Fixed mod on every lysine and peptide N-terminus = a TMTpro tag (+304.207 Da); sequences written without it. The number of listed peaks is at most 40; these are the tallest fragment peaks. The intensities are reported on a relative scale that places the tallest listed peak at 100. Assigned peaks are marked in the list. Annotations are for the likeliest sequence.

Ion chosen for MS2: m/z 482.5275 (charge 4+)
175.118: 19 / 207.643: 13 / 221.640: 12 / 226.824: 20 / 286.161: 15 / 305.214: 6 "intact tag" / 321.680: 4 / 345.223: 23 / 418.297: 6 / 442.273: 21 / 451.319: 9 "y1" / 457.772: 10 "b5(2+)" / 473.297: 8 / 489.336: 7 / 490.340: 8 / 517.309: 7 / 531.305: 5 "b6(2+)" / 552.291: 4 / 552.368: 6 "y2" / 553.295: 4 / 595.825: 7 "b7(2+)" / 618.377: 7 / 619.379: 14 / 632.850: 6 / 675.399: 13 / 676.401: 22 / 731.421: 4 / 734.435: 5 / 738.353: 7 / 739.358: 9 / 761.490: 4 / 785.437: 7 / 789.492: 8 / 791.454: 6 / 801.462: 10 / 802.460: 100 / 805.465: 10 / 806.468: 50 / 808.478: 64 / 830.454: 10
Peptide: VREPQFEGQTK
Assignment confidence: 90%
Close rivals: none found
Theoretical neutral mass: 1926.0820 Da
Matched intensity: 7%
Organism: Bdellovibrio bacteriovorus

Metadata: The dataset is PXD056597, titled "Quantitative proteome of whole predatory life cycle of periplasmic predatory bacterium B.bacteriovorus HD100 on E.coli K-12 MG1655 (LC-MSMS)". The sample was sourced from Bdellovibrio bacteriovorus HD100. Conditions of this sample: strain: HD100 and K-12 MG1655; material: cell pellet; genotype: wild type; medium: Ca/HEPES buffer. Digestion was done with trypsin. Instrument used: Orbitrap Fusion Lumos.